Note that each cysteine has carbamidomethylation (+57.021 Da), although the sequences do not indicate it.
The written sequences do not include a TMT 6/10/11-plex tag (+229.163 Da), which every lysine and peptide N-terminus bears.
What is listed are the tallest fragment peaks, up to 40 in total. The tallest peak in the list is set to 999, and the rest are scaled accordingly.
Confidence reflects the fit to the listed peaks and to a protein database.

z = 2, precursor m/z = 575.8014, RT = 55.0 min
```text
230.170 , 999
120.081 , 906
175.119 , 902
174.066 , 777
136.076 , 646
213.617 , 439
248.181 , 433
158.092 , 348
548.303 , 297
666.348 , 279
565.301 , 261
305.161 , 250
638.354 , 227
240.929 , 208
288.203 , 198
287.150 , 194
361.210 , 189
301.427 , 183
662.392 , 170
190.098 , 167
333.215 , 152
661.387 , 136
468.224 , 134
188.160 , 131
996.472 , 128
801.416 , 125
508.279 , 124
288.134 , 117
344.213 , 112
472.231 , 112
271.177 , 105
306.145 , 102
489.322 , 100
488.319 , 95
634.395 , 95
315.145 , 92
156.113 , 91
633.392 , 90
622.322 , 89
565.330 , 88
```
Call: MFGTYFR
Estimated probability: 99%
Alternative assignments: -
Modified residues: only the fixed ones; Mass error: +3.3 ppm; Intensity explained: 55%; Observed mass: 1149.588 Da; Order not shown by the fragments: Y5-F6
Peak labels: [(120.081, "immonium F"), (136.076, "immonium Y"), (158.092, "y1-NH3+"), (175.119, "y1+"), (230.170, "whole tag"), (288.134, "int FGT-H2O"), (305.161, "y2-NH3+"), (306.145, "int FGT"), (333.215, "a1+"), (361.210, "b1+"), (468.224, "y3-NH3+"), (508.279, "b2+"), (565.301, "b3+"), (638.354, "a4+"), (666.348, "b4+")]

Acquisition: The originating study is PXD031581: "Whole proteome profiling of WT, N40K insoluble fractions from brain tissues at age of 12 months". The biological material was derived from Mus musculus. Insoluble proteome of hippocampus from 12-month-old wild-type and N40K transgenic mice (splicing-related Alzheimer's disease model) was profiled to find protein changes in insoluble fractions. Samples were TMT-multiplexed and fractionated by basic pH reverse-phase chromatography before LC-MS/MS. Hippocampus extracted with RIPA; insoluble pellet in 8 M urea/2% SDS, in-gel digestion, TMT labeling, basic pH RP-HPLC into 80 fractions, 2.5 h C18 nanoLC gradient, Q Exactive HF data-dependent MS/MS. Sample details: run type: fraction series; material: hippocampus; time: 12 months of age; extract: RIPA-insoluble fraction (8 M urea, 2% SDS); tmt mix: wild type and N40K transgenic; fraction: 36. The protease here was trypsin. Tandem mass spectra were obtained on Q Exactive HF by means of HCD fragmentation.